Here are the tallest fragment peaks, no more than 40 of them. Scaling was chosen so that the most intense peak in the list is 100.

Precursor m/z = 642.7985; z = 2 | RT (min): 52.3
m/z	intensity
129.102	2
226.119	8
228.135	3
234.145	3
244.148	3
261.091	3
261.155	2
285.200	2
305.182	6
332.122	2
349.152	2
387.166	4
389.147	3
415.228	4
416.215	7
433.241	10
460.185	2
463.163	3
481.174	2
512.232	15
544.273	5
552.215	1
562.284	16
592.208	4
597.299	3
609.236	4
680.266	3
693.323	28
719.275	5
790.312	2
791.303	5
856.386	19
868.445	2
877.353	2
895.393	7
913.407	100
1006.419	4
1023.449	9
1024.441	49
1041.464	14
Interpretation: GSVQGYMEQASK [very strong]
Monoisotopic mass: 1283.5816 Da
Precursor mass error: +0.7 ppm
Precursor neutral mass: 1283.582 Da
Order not fixed by the main ion series: G1-V3, S11-K12
Annotation:
129.102	2	y_1-H2O
226.119	8	b_3-H2O
228.135	3	VQ internal
234.145	3	y_2
244.148	3	unassigned
261.091	3	ME internal
261.155	2	unassigned
285.200	2	unassigned
305.182	6	y_3
332.122	2	unassigned
349.152	2	QGY internal
387.166	4	unassigned
389.147	3	MEQ internal
415.228	4	y_4-H2O
416.215	7	y_4-NH3
433.241	10	y_4
460.185	2	MEQA internal
463.163	3	unassigned
481.174	2	GYME internal
512.232	15	y_9-H2O++
544.273	5	y_5-H2O
552.215	1	YMEQ internal
562.284	16	y_5
592.208	4	unassigned
597.299	3	unassigned
609.236	4	unassigned
680.266	3	unassigned
693.323	28	y_6
719.275	5	unassigned
790.312	2	unassigned
791.303	5	unassigned
856.386	19	y_7
868.445	2	unassigned
877.353	2	unassigned
895.393	7	y_8-H2O
913.407	100	y_8
1006.419	4	unassigned
1023.449	9	y_9-H2O
1024.441	49	y_9-NH3
1041.464	14	y_9

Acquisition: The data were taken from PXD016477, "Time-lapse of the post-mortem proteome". Sample origin: Mus musculus. The sample: strain: CBB6F1; material: mandible (dentary); genotype: wild type; treatment: post-mortem at 21 °C; time: 24 h post-mortem. Enzyme used for proteolysis: trypsin. Instrument = Q Exactive.